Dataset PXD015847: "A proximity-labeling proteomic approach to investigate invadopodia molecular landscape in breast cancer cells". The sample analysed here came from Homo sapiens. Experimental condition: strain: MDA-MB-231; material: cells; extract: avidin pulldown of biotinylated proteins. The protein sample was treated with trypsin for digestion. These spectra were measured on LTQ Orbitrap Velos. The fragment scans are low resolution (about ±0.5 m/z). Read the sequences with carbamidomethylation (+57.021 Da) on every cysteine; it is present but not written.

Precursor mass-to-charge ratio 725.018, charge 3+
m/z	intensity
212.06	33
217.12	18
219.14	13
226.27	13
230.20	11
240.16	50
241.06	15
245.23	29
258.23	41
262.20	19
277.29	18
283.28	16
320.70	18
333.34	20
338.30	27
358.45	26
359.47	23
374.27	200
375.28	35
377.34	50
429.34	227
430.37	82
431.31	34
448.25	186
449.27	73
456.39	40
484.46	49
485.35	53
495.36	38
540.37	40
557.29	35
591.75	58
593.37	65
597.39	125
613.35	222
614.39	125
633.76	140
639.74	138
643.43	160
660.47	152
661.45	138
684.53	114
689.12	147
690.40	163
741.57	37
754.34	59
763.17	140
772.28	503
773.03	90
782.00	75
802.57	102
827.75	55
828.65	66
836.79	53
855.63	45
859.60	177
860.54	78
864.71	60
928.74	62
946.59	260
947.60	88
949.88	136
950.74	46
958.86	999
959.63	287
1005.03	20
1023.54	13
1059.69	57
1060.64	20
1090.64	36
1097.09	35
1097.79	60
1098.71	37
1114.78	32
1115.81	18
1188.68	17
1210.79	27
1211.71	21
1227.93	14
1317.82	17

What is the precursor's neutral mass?
2172.032 Da, i.e. (m/z − 1.00728) × 3.

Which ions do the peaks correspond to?
y5 at 429.34; y6 +Q at 557.29; y8++ +GT at 358.45; y9 +S at 802.57; y10 +G at 859.60; y11 +S at 946.59; y12 +I at 1059.69; y13 +E at 1188.68; y14 +E at 1317.82; y16++ +PK at 772.28; y17++ +E at 836.79; y19++ +PF at 958.86; y19+++ at 639.74; b9 at 1114.78; y6-NH3 at 540.37; y16-H2O++ at 763.17; b2-H2O at 240.16; b3-NH3 at 338.30; b4-NH3 at 485.35; b5-H2O at 613.35; b18++ or y19-H2O++ at 949.88; y10 13C at 860.54; y11 13C at 947.60; y12 13C at 1060.64; b9 13C at 1115.81

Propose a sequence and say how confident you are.
QEPFEPKEEISGSGTQPGGAK [confident]

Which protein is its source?
Zinc finger and BTB domain-containing protein 9 (ZBTB9, Q96C00), residues 287 to 307.